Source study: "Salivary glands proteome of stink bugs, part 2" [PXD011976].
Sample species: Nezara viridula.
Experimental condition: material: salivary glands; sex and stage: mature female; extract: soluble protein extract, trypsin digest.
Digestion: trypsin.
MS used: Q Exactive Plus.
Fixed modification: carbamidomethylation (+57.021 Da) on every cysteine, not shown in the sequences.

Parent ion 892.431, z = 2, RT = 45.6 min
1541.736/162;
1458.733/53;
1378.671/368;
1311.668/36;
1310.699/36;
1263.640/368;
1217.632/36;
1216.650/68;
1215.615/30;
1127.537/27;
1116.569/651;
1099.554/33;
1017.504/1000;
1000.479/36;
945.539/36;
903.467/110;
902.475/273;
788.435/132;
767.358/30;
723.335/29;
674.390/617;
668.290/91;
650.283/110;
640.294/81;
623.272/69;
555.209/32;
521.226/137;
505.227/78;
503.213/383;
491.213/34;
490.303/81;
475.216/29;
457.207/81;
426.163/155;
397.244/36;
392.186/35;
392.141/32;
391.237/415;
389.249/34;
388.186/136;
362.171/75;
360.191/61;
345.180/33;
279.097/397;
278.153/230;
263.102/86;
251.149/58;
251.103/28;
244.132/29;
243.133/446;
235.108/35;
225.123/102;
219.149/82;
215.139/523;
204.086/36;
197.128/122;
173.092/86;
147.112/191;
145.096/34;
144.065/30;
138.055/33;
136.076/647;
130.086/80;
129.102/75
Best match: ELYDFVDNNPSVLMK, probability 99%
Modifications: none; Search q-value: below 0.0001; Species: Nezara viridula; Order not fixed by the main ion series: E1-L2, P10-S11
Fragment assignments:
mz,ion
129.102,y1-H2O+
130.086,y1-NH3+
136.076,immonium Y
147.112,y1+
215.139,a2+
225.123,b2-H2O+
235.108,internal DF-CO
243.133,b2+
251.103,internal YD-CO
263.102,internal DF
278.153,y2+
279.097,internal YD
362.171,internal DFV
388.186,b3-H2O+
391.237,y3+
397.244,internal PSVL
426.163,internal YDF
490.303,y4+
503.213,b4-H2O+
521.226,b4+
640.294,a5+
650.283,b5-H2O+
668.290,b5+
674.390,y6+
767.358,b6+
788.435,y7+
902.475,y8+
1000.479,y9-NH3+
1017.504,y9+
1099.554,y10-NH3+
1116.569,y10+
1263.640,y11+
1378.671,y12+
1541.736,y13+